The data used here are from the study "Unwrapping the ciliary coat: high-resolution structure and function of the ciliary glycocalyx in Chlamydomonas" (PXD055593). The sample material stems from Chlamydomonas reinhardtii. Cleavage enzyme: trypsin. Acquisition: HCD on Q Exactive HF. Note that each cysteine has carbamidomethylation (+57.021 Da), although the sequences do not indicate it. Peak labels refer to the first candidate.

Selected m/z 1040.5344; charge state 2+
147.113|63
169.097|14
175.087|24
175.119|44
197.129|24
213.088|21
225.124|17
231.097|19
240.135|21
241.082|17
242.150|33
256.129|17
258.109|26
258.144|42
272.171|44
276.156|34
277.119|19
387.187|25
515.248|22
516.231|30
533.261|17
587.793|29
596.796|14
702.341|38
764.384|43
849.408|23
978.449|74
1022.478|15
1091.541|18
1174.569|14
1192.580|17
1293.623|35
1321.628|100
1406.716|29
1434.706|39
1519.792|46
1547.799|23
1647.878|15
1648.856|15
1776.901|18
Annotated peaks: 147.11 y1 +K; 276.16 y2 +E; 533.26 y4 +QE; 702.34 b6; 849.41 b7 +F; 978.45 b8 +E; 1091.54 b9 +L; 1192.58 b10 +T; 596.80 b10++; 1321.63 b11 +E; 1434.71 b12 +L; 1547.80 b13 +L; 258.14 y2-H2O; 387.19 y3-H2O; 515.25 y4-H2O; 516.23 y4-NH3; 1174.57 b10-H2O; 587.79 b10-H2O++; 1406.72 a12; 1519.79 a13; 213.09 int. TE-H2O; 231.10 int. TE; 242.15 int. LQ; 258.11 int. QE; 277.12 int. EF
Top hit: RLSESEFELTELLQEEK (high, 99%)
Modifications: none | Monoisotopic mass: 2079.0372 Da | Explained intensity: 69% | Bond coverage: 10 of 16 | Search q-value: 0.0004 | From protein: ADP-ribosylation factor-like protein 3 (ARL3, A8ISN6) | Protein's organism: Chlamydomonas reinhardtii | Residues whose order the peaks leave open: R1-E6, Q14-E15